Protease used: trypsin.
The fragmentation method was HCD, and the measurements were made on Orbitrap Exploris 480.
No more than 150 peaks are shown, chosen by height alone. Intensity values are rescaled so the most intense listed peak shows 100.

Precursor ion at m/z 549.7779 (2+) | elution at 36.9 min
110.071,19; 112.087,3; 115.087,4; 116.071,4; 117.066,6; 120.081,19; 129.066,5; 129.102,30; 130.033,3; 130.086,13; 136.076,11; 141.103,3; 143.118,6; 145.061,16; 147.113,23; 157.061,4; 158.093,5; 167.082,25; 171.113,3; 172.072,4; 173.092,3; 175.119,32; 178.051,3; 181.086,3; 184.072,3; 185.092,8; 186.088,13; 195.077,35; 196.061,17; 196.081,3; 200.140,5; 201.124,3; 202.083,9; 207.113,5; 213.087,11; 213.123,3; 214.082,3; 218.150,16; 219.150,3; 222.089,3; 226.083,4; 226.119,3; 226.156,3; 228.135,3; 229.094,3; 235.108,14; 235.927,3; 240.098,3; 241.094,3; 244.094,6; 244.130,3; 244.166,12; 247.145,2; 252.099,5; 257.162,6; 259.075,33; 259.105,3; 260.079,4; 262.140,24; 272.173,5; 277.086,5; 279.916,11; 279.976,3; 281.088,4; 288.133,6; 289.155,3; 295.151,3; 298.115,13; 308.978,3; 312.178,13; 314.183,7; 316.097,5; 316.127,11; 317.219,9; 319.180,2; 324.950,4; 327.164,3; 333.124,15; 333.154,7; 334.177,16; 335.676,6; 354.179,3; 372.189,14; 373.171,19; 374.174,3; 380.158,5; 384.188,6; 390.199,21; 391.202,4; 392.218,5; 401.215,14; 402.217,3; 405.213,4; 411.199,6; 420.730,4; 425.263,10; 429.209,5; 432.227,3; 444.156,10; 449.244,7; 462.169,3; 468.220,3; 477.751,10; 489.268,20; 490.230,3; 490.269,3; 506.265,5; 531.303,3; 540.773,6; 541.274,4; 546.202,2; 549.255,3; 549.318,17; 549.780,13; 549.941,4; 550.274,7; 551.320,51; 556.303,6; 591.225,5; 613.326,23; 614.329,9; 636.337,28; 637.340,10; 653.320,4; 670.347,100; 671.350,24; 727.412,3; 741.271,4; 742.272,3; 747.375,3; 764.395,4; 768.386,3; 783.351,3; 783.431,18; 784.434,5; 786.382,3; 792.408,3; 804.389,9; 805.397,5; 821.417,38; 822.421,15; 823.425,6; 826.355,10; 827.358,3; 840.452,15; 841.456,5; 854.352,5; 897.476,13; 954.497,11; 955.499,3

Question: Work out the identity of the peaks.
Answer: 110.071 [imm. H] | 112.087 [imm. R-NH3] | 117.066 [a2] | 145.061 [b2] | 158.093 [y1-NH3] | 172.072 [internal-GGG] | 175.119 [y1] | 184.072 [b3-H2O] | 202.083 [b3] | 228.135 [internal-GGL] | 229.094 [internal-GGGG] | 241.094 [b4-H2O] | 259.105 [b4] | 288.133 [a5] | 295.151 [y2-NH3] | 298.115 [b5-H2O] | 312.178 [y2] | 316.127 [b5] | 327.164 [y6-NH3^2+] | 335.676 [y6^2+] | 392.218 [y7^2+] | 401.215 [a6] | 402.217 [a6 isotope] | 411.199 [b6-H2O] | 420.730 [y8^2+] | 425.263 [y3] | 429.209 [b6] | 449.244 [y9^2+] | 468.220 [b7-H2O] | 477.751 [y10^2+] | 506.265 [y11^2+] | 540.773 [p-H2O^2+] | 541.274 [p-H2O^2+ isotope] | 549.780 [p^2+] | 556.303 [y4] | 613.326 [y5] | 614.329 [y5 isotope] | 653.320 [y6-NH3] | 670.347 [y6] | 671.350 [y6 isotope] | 783.431 [y7] | 784.434 [y7 isotope] | 840.452 [y8] | 841.456 [y8 isotope] | 897.476 [y9] | 954.497 [y10] | 955.499 [y10 isotope]

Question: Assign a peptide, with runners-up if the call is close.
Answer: SGGGGLGGMLHR
Confidence: 99%

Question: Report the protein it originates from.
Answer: Dehydrin (HID58_032382, A0ABQ8BW66, Brassica napus), residues 87 to 98 (other genes whose proteins hold it: 3).